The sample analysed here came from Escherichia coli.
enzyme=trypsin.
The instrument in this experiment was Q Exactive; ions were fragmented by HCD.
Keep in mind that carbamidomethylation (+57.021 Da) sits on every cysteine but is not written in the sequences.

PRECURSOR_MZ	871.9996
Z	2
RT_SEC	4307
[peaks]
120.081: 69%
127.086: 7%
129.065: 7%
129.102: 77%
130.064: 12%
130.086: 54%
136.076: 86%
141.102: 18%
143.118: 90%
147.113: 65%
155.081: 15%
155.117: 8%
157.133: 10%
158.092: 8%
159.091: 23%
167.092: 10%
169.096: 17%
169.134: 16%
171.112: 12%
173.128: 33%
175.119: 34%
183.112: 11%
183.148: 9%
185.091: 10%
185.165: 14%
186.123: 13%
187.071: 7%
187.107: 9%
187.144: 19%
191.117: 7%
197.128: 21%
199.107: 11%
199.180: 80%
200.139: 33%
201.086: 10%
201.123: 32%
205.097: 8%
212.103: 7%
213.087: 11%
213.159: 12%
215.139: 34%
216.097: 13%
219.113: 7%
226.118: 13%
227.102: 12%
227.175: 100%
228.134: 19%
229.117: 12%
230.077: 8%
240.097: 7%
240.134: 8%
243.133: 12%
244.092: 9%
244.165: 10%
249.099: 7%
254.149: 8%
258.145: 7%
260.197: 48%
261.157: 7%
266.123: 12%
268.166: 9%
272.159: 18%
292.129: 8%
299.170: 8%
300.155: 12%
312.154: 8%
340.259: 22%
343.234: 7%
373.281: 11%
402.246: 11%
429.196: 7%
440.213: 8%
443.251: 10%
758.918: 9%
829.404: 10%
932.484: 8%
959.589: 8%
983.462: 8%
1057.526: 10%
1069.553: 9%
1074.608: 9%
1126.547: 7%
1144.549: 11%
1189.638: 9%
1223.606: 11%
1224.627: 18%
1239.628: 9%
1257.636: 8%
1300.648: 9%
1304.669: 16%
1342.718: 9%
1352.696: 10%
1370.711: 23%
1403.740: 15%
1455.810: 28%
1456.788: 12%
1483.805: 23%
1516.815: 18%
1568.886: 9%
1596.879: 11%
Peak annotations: 147.113 y1 +K, 260.197 y2 +L, 373.281 y3 +L, 402.246 y7++, 959.589 y8 +R, 1074.608 y9 +D, 1189.638 y10 +D, 1304.669 y11 +D, 1403.740 y12 +V, 1516.815 y13 +L, 758.918 y13++, 227.175 b2 +IL, 340.259 b3 +L, 1069.553 b9, 1370.711 b12 +LTS, 1483.805 b13 +L, 1596.879 b14 +L, 129.102 y1-H2O, 130.086 y1-NH3, 1352.696 b12-H2O, 199.180 a2, 1342.718 a12, 1455.810 a13, 1568.886 a14
Top hit: ILLVDDDRELTSLLK (confident)
Modified residues: none; Chemical formula: C77H135N19O26; Theoretical neutral mass: 1741.9826 Da; Matched intensity: 37%; Source protein: Transcriptional regulatory protein CpxR (cpxR, P0AE89); Location: 4-18